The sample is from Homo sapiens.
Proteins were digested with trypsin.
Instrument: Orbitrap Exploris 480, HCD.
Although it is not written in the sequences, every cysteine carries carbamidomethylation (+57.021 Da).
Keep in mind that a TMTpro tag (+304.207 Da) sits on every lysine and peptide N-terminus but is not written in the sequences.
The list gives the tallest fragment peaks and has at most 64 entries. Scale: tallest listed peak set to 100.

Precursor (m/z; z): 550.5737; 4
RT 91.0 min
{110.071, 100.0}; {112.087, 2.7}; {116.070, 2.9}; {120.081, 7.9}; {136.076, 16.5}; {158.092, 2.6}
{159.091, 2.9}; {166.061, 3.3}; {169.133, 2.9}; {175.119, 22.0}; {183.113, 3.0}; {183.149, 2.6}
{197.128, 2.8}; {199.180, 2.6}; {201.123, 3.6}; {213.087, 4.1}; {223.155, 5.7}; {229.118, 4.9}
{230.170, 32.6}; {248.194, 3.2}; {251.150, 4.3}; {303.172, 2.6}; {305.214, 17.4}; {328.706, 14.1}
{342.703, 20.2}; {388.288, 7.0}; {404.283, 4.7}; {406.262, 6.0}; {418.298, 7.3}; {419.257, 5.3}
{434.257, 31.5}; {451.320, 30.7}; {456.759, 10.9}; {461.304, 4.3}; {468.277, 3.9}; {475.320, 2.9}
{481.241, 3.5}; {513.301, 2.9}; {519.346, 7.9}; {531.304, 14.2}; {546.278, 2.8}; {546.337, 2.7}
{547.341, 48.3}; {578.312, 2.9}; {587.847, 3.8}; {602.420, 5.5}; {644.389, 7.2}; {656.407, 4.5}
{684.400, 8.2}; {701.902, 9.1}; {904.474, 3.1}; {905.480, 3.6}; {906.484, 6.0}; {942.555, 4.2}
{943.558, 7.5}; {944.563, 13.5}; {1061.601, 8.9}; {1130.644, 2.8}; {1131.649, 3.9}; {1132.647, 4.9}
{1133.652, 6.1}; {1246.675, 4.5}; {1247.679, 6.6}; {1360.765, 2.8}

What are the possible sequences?
ELHIN[+0.9840]LIPNKQDR
ID confidence: 99%

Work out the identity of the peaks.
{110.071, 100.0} imm. H; {112.087, 2.7} imm. R-NH3; {116.070, 2.9} ?; {120.081, 7.9} ?; {136.076, 16.5} ?; {158.092, 2.6} y1-NH3
{159.091, 2.9} ?; {166.061, 3.3} ?; {169.133, 2.9} ?; {175.119, 22.0} y1; {183.113, 3.0} ?; {183.149, 2.6} ?
{197.128, 2.8} ?; {199.180, 2.6} ?; {201.123, 3.6} int(IN[+0.9840]-CO); {213.087, 4.1} ?; {223.155, 5.7} int(LH-CO); {229.118, 4.9} int(IN[+0.9840])
{230.170, 32.6} ?; {248.194, 3.2} ?; {251.150, 4.3} int(LH); {303.172, 2.6} ?; {305.214, 17.4} tag ion; {328.706, 14.1} ?
{342.703, 20.2} b3²⁺; {388.288, 7.0} ?; {404.283, 4.7} ?; {406.262, 6.0} a1; {418.298, 7.3} ?; {419.257, 5.3} ?
{434.257, 31.5} b1; {451.320, 30.7} ?; {456.759, 10.9} b5²⁺; {461.304, 4.3} ?; {468.277, 3.9} ?; {475.320, 2.9} ?
{481.241, 3.5} ?; {513.301, 2.9} b6²⁺; {519.346, 7.9} a2; {531.304, 14.2} y6²⁺; {546.278, 2.8} ?; {546.337, 2.7} ?
{547.341, 48.3} b2; {578.312, 2.9} ?; {587.847, 3.8} y7²⁺; {602.420, 5.5} ?; {644.389, 7.2} y8²⁺; {656.407, 4.5} a3
{684.400, 8.2} b3; {701.902, 9.1} y9²⁺; {904.474, 3.1} ?; {905.480, 3.6} ?; {906.484, 6.0} ?; {942.555, 4.2} ?
{943.558, 7.5} ?; {944.563, 13.5} ?; {1061.601, 8.9} y6; {1130.644, 2.8} ?; {1131.649, 3.9} ?; {1132.647, 4.9} ?
{1133.652, 6.1} ?; {1246.675, 4.5} ?; {1247.679, 6.6} ?; {1360.765, 2.8} ?